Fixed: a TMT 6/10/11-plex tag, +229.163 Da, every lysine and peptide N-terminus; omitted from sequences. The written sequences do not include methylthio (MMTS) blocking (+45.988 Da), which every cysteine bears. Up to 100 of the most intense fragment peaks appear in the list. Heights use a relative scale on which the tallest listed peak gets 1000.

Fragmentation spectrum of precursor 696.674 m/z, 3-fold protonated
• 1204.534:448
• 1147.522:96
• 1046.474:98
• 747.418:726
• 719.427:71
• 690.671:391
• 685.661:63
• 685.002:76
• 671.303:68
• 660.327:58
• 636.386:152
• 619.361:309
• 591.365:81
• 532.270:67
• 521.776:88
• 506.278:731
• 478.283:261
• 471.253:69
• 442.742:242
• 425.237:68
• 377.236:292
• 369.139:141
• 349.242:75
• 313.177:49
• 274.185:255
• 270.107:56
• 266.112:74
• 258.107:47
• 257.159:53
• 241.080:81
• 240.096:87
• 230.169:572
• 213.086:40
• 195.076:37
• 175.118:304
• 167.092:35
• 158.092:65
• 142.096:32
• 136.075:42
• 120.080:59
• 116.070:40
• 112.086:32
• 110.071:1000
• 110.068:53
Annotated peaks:
- Imm-H, 110.071
- Imm-R-NH3, 112.086
- Imm-F, 120.080
- y_1-NH3, 158.092
- y_1, 175.118
- intact tag, 230.169
- internal-EQ-H2O, 240.096
- y_2-NH3, 257.159
- internal-EQ, 258.107
- y_2, 274.185
- a_1, 349.242
- b_1, 377.236
- b_5²⁺, 442.742
- b_6²⁺, 471.253
- a_2, 478.283
- b_2, 506.278
- b_7²⁺, 521.776
- y_4, 532.270
- a_3, 591.365
- b_3, 619.361
- y_5, 660.327
- y_11²⁺, 671.303
- p-H2O³⁺, 690.671
- a_4, 719.427
- b_4, 747.418
- y_8, 1046.474
- y_9, 1147.522
- y_10, 1204.534
Best hit: FELQHGTEEQQEEVR
Match confidence: 99%
Mods: only the fixed ones
Share of listed intensity explained: 86%
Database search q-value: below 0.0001
Residues the ladder does not order: E8-Q10

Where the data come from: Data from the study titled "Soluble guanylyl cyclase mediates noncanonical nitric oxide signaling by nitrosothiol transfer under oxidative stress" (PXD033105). Species listed for the study: Mus musculus and Rattus norvegicus. Protease: trypsin. These spectra were measured on Q Exactive HF.